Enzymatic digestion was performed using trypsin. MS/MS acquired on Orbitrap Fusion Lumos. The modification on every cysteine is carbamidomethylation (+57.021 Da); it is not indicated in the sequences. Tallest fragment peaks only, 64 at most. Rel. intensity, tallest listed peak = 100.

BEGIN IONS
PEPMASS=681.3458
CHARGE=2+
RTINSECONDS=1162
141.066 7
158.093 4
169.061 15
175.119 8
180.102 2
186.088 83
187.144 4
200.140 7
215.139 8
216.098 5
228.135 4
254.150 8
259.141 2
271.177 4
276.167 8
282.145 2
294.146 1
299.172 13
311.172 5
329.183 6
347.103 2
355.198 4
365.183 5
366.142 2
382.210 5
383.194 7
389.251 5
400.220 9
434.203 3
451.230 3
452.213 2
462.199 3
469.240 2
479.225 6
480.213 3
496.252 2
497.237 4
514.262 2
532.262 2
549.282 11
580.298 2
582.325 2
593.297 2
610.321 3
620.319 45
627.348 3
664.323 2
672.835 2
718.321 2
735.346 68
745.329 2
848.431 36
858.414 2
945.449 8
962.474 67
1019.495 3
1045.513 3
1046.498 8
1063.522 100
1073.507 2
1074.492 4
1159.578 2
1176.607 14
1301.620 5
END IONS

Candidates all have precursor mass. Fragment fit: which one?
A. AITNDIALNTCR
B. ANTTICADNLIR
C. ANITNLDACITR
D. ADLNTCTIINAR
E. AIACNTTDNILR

Option C.

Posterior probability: 99%
Ion assignments: 158.093 = a2, 169.061 = b2-NH3, 175.119 = y1, 186.088 = b2, 187.144 = internal IT-CO, 200.140 = internal NI-CO, 215.139 = internal IT, 216.098 = internal TN, 228.135 = internal NI, 259.141 = y2-NH3, 271.177 = a3, 276.167 = y2, 282.145 = b3-NH3, 299.172 = b3, 311.172 = internal NIT-H2O, 329.183 = internal NIT, 347.103 = internal DAC, 382.210 = b4-H2O, 383.194 = b4-NH3, 389.251 = y3, 400.220 = b4, 496.252 = b5-H2O, 497.237 = b5-NH3, 514.262 = b5, 532.262 = y9²⁺, 549.282 = y4, 580.298 = y10-NH3²⁺, 610.321 = b6-NH3, 620.319 = y5, 627.348 = b6, 672.835 = precursor-NH3²⁺, 718.321 = y6-NH3, 735.346 = y6, 848.431 = y7, 945.449 = y8-NH3, 962.474 = y8, 1045.513 = y9-H2O, 1046.498 = y9-NH3, 1063.522 = y9, 1159.578 = y10-NH3, 1176.607 = y10